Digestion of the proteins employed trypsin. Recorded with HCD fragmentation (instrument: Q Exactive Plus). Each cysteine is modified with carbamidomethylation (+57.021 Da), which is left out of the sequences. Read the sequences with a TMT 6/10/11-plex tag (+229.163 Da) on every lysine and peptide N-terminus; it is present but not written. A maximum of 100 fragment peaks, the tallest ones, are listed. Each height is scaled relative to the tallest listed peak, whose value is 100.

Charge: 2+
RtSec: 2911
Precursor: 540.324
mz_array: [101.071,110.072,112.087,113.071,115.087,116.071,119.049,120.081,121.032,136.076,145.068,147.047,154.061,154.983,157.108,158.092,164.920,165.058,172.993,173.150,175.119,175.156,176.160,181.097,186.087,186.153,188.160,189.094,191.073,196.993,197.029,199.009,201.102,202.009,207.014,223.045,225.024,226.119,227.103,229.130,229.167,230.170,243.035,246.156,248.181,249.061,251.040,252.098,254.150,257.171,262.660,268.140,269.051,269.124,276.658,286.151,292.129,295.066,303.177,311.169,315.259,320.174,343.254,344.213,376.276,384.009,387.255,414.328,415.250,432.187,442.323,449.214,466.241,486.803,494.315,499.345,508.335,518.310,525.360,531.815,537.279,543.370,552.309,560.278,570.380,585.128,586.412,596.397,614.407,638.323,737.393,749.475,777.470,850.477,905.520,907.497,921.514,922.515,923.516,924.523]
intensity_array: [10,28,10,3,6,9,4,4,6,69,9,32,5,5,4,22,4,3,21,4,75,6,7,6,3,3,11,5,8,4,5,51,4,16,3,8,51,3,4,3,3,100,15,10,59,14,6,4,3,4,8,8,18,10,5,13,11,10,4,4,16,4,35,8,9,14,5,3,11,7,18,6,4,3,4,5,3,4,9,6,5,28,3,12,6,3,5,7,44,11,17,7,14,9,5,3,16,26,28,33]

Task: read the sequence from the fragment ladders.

Neutral precursor mass: 1078.633 Da, from m/z 540.324 at charge 2+.

From a start of water plus a proton (19.018), the y ions read from the C-terminal end:
y1 175.119: +156.101 = R
y2 303.177: +128.058 = Q
y3 466.241: +163.064 = Y
y4 537.279: +71.038 = A
y5 638.323: +101.044 = T
y6 737.393: +99.070 = V
From the last y ion up to MH+: 342.25 = L/I with the terminal +229.16

For the b series, read from the N-terminus and start from a proton (1.007):
b1 343.254: +342.247 = L/I with the terminal +229.16
b2 442.323: +99.069 = V
b3 543.370: +101.047 = T
b4 614.407: +71.037 = A
b5 777.470: +163.063 = Y
b6 905.520: +128.050 = Q
From the end of the b ladder to the whole peptide (MH+, less water): 156.11 = R

It matches LVTAYQR, which is 1078.634 Da by calculation. The steps do not tell L from I, so the letters chosen there are not shown by the ladders.

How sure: very high
Assignments:
ion	m/z
imm Q	101.071
imm R-NH3	112.087
imm Y	136.076
y1-H2O	157.108
y1-NH3	158.092
y1	175.119
cleaved tag	230.170
y2-NH3	286.151
y2	303.177
a1	315.259
b1	343.254
a2	414.328
b2	442.323
y3-NH3	449.214
y3	466.241
b3-H2O	525.360
precursor-NH3++	531.815
y4	537.279
b3	543.370
a4	586.412
b4-H2O	596.397
b4	614.407
y5	638.323
y6	737.393
a5	749.475
b5	777.470
b6	905.520